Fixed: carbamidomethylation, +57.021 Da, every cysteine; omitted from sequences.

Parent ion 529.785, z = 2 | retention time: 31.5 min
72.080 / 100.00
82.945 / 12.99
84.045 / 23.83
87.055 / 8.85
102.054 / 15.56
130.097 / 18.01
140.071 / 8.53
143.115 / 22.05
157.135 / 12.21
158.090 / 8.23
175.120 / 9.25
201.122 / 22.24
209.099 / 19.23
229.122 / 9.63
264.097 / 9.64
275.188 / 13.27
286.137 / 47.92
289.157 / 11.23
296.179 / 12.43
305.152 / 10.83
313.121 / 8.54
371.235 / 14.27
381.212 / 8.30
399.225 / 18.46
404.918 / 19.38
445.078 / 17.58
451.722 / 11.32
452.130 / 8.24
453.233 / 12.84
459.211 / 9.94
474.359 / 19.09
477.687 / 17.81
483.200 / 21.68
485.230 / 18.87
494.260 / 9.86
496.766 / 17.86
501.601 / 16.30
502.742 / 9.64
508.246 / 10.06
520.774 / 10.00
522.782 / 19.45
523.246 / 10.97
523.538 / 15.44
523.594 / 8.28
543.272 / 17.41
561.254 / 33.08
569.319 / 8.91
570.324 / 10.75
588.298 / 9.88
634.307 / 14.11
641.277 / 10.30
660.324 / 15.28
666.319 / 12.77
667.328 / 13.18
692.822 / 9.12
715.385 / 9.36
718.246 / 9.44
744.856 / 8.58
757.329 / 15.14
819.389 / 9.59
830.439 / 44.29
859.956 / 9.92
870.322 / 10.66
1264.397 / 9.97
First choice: VEGLVAADER - strong, 90%
PTMs: none
Molecular formula: C44H75N13O17
Intensity explained: 37%
Bond coverage: 6 of 9
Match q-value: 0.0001
Source protein: Cyclase/dehydrase (HFX_0187, I3R118)
Protein positions: 142-151
Protein's organism: Haloferax mediterranei
Precursor neutral mass: 1057.555 Da
Stretches of unproven order: V1-E2, A7-E9
What each peak is:
72.080 → immonium V
84.045 → immonium E-H2O
102.054 → immonium E
158.090 → y1-NH3
175.120 → y1
201.122 → a2
229.122 → b2
286.137 → b3
381.212 → b4-H2O
399.225 → b4
520.774 → parent-H2O^2
561.254 → y5
569.319 → b6
660.324 → y6
830.439 → y8

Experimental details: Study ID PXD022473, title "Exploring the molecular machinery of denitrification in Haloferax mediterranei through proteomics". Sample source (organism): Haloferax mediterranei ATCC 33500. Sample details: strain: R-4 (ATCC 33500); material: membrane fraction (detergent micelles); genotype: wild type; treatment: anaerobic with 50 mM nitrate (denitrifying); time: 6 days anaerobic incubation; medium: 20% salt water with 0.5% yeast extract; extract: Triton X-100 solubilised membrane proteins; method: reversed-phase peptide LC, positive ESI QTOF, Auto MS/MS. The digesting enzyme was trypsin. Ion dissociation was performed by CID.